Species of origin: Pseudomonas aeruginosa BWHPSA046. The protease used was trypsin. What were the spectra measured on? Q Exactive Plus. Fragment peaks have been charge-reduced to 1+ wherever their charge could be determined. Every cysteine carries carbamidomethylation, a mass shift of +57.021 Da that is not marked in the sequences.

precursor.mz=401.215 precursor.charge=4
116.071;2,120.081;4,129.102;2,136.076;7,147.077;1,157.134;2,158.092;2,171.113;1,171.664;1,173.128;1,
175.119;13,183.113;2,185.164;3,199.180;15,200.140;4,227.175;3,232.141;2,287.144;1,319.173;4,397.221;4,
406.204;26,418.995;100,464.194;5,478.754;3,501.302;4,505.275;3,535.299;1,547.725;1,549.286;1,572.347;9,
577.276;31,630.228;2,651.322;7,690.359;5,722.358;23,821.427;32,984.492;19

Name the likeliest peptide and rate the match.
#1 LRDEHAVYLVSSGR [very high]

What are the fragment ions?
136.076: imm(Y)
158.092: y1-NH3
171.113: int AV
175.119: y1
232.141: y2
319.173: y3
406.204: y4
505.275: y5
549.286: b9++
651.322: b5
722.358: b6
821.427: b7
984.492: b8

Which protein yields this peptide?
Aromatic-amino-acid aminotransferase (phhC, P43336), residues 362 to 375.

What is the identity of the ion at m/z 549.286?
What appears at m/z 549.286 is b9++, namely the first 9 residues (LRDEHAVYL), charge 2+.